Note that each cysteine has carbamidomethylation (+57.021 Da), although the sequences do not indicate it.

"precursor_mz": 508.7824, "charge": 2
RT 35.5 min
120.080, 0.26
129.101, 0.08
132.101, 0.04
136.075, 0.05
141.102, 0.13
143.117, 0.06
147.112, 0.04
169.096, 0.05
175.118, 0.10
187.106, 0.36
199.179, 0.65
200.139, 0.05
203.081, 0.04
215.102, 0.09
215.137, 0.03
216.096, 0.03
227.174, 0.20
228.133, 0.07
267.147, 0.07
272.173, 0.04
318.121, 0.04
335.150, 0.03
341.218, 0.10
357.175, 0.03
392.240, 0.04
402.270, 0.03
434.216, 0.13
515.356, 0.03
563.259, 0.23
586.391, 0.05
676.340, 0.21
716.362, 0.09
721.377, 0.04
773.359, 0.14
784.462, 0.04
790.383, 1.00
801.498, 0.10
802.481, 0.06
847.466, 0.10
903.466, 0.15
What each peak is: y(1) = 175.12, y(2) = 335.15, y(3) = 434.22, y(4) = 563.26, y(5) = 676.34, y(6) = 790.38, y(7) = 903.47, b(2) = 227.17, b(3) = 341.22, y(2)-NH3 = 318.12, y(6)-NH3 = 773.36, a(2) = 199.18, int(IN-CO) = 200.14, int(IN) = 228.13, int(NLE) = 357.18
Possible peptides:
* IINLEVCR (firm, 99%)
Modified residues: only the fixed ones
Elemental formula: C43H77N13O13S
Calculated monoisotopic mass: 1015.5485 Da
Bonds covered: 7 of 7
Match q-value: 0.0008
From protein: RNA helicase (sacy-1, Q9N5K1)
Measured neutral mass: 1015.550 Da
Residues the ladder does not order: none

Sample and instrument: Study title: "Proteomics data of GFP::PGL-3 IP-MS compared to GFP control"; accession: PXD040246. Sample organism: Caenorhabditis elegans. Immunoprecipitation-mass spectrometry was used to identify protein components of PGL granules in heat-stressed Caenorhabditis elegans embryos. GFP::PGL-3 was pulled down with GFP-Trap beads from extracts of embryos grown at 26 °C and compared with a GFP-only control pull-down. Sample details: material: embryos; treatment: heat stress (26 °C); extract: GFP-Trap immunoprecipitation. The proteins had been digested by trypsin. The measurements used Orbitrap Exploris 480 as the mass spectrometer and HCD for fragmentation.